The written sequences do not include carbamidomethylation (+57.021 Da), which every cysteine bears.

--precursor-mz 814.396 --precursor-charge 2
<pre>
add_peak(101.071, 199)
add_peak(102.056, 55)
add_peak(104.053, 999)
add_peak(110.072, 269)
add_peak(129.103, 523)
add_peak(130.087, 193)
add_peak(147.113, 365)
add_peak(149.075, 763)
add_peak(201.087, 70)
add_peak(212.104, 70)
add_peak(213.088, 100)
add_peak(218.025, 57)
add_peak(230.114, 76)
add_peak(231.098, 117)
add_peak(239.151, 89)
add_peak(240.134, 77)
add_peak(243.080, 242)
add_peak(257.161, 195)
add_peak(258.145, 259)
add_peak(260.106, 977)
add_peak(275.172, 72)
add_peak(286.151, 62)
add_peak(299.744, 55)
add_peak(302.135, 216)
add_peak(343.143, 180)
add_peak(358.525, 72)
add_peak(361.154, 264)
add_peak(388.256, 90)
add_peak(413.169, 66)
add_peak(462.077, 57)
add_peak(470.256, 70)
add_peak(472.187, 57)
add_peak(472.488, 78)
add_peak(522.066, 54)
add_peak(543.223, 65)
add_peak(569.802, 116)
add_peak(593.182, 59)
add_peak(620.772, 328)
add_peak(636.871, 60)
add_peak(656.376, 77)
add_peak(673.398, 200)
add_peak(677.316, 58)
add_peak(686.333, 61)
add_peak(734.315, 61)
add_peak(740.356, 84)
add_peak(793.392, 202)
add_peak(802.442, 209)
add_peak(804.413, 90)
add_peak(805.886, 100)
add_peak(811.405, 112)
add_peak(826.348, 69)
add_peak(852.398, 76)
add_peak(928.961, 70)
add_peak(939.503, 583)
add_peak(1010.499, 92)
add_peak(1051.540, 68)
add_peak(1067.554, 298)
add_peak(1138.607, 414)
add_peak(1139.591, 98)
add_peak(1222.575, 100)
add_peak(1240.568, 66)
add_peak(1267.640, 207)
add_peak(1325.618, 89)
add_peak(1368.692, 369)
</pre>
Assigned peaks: 147.113 = y_1 +K, 275.172 = y_2 +Q, 388.256 = y_3 +L, 673.398 = y_5 +RE, 802.442 = y_6 +E, 939.503 = y_7 +H, 470.256 = y_7 2+, 1067.554 = y_8 +Q, 1138.607 = y_9 +A, 569.802 = y_9 2+, 1267.640 = y_10 +E, 1368.692 = y_11 +T, 260.106 = b_2 +MQ, 361.154 = b_3 +T, 826.348 = b_7, 620.772 = b_10 2+ +ERE, 677.316 = b_11 2+ +L, 129.103 = y_1-H2O, 130.087 = y_1-NH3, 257.161 = y_2-H2O, 258.145 = y_2-NH3, 656.376 = y_5-NH3, 740.356 = y_12-NH3 2+, 243.080 = b_2-NH3, 343.143 = b_3-H2O, 472.187 = b_4-H2O, 543.223 = b_5-H2O, 805.886 = p-NH3 2+, 201.087 = internal-EA, 212.104 = internal-QT-H2O, 213.088 = internal-TE-H2O, 230.114 = internal-QT, 231.098 = internal-TE, 286.151 = internal-ER, 302.135 = internal-TEA, 101.071 = imm Q, 102.056 = imm E, 104.053 = imm M, 110.072 = imm H
Ranked matches:
1) MQTEAQHERELQK	99%
PTMs: none | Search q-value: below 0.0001 | Taxon: Mus musculus | Precursor neutral mass: 1626.777 Da | Stretches of unproven order: M1-Q2, R9-E10

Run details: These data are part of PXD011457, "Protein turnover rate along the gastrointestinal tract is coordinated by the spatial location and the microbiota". This one is from Mus musculus. Epithelial cells were lysed in boiling SDS buffer, digested with LysC by FASP and fractionated by SAX into pH fractions. Mucus samples were prepared by FASP with guanidinium chloride. Analysis was by nanoLC-MS/MS on a Q Exactive. Conditions of this sample: fraction: SAX fraction pH 11. Precursors were fragmented using HCD.